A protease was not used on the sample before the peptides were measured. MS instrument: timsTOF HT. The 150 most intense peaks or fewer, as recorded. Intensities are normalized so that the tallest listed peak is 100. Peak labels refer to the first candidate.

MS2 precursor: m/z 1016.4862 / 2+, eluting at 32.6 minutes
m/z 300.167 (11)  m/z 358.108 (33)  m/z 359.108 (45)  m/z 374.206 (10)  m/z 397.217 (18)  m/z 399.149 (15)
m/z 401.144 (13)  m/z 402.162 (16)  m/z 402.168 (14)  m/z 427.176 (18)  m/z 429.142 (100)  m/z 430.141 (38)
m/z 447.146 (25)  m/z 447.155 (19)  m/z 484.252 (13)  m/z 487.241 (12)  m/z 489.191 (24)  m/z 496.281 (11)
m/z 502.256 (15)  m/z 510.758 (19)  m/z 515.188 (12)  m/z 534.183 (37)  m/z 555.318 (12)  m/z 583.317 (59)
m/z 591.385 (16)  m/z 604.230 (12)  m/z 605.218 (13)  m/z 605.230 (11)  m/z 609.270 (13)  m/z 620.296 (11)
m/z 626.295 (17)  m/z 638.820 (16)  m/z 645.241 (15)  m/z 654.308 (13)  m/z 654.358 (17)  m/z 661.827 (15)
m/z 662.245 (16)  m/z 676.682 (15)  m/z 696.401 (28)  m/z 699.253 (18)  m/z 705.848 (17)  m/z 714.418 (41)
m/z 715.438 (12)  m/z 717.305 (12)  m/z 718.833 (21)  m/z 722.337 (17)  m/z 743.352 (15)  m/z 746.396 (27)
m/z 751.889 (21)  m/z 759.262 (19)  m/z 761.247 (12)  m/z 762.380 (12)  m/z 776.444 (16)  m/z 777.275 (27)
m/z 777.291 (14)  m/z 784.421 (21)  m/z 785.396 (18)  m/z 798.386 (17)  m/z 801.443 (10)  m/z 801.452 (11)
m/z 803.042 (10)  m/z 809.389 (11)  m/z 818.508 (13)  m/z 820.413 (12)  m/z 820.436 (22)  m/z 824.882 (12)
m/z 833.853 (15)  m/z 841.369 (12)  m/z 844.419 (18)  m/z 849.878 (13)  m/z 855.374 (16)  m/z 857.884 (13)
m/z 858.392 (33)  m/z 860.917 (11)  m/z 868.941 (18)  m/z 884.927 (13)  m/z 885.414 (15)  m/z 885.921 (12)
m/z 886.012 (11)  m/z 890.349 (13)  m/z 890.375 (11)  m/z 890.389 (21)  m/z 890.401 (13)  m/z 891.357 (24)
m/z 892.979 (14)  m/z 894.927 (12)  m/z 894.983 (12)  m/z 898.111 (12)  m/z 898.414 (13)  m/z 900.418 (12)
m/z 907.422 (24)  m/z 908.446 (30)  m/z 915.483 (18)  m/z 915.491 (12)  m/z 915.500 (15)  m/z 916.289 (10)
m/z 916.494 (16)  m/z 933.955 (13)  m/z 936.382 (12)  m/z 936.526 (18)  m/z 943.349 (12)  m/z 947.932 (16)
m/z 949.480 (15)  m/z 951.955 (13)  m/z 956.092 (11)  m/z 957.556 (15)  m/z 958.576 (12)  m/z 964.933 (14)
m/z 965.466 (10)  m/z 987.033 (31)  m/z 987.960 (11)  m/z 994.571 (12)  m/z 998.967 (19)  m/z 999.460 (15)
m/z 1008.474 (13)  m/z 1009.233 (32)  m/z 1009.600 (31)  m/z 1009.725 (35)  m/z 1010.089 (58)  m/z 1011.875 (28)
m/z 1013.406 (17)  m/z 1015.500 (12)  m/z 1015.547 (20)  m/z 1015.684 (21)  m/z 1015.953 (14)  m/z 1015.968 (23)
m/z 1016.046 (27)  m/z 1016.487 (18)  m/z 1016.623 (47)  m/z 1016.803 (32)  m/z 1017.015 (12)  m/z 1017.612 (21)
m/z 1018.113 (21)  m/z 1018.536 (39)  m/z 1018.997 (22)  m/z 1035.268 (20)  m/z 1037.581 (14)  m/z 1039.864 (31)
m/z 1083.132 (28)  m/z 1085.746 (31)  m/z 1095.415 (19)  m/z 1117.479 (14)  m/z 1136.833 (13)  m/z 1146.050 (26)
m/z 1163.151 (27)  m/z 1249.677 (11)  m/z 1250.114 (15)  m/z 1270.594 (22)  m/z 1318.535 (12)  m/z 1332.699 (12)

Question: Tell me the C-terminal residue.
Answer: S = serine.

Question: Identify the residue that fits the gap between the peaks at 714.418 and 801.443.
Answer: Gap 87.025: serine (S), residue mass 87.032.

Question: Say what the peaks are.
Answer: y7 714.418 | y8 +S 801.443 | y9 +N 915.483 | b4 447.155 | b5 +S 534.183 | b6 +Q 662.245 | b7 +D 777.275 | b8 +I 890.349 | b10 +NL 1117.479 | b12 +NS 1318.535 | b16++ 857.884 | b17++ +V 907.422 | y7-H2O 696.401 | y8-NH3 784.421 | y16-NH3++ 820.413 | b3-H2O 358.108 | b4-H2O 429.142 | b7-H2O 759.262 | b17-H2O++ 898.414 | parent++ 1016.487 | NKG internal 300.167 | PNKG internal 397.217 | ASQD internal 402.162

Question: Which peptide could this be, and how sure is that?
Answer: (+42.01)-MDSASQDINLNSPNKGVLS
Confidence: confident
Also possible: none close

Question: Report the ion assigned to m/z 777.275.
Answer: The peak at m/z 777.275 is b7: the first 7 residues (MDSASQD), charge 1+.

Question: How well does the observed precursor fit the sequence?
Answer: The computed m/z is 1016.4862; the error is therefore 0.0 ppm.

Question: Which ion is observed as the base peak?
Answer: m/z 429.142 = b4-H2O; the first 4 residues (MDSA), charge 1+ after loss of water.